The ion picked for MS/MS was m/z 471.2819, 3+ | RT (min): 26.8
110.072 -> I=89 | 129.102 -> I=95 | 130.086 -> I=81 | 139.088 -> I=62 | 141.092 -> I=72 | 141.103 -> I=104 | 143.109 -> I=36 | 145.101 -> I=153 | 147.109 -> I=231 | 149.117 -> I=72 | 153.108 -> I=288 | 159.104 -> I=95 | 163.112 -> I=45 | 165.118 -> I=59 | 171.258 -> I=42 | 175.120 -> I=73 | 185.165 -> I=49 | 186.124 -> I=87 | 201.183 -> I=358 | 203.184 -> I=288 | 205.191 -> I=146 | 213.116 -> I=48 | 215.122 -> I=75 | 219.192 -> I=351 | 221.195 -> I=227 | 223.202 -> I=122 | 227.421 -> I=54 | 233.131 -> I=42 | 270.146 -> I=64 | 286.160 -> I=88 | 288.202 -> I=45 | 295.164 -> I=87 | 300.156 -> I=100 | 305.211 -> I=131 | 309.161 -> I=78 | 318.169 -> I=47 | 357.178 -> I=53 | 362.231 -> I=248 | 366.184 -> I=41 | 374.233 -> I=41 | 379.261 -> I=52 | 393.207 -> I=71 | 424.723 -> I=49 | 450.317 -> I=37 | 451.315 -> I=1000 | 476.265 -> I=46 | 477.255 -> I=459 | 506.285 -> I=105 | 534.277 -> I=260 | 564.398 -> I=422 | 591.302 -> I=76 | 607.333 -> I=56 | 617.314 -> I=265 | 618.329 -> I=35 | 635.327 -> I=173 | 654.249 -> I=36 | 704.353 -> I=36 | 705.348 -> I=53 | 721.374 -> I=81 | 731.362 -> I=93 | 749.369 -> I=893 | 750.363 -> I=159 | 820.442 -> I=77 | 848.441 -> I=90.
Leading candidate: [+304.2054]-GN[+0.9840]GTNVIK[+304.2054] - 0.70; [+304.2054]-GN[+0.9840]GTNVLK[+304.2054] - 0.30
Assigned peaks for the first candidate: 451.315 = y1 | 749.369 = b5 | 477.255 = b2 | 564.398 = y2 | 617.314 = b4-H2O | 534.277 = b3 | 362.231 = b1 | 635.327 = b4 | 305.211 = tag ion | 506.285 = a3 | 731.362 = b5-H2O | 848.441 = b6 | 721.374 = a5 | 820.442 = a6 | 607.333 = a4

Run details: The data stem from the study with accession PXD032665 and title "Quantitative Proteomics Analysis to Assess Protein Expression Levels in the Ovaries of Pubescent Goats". Sample source (organism): Capra hircus. Sample conditions: strain: Anhui white goat; material: ovary; itraq mix: prepubertal and pubertal ovaries. Cleavage enzyme: trypsin. MS used: Q Exactive HF.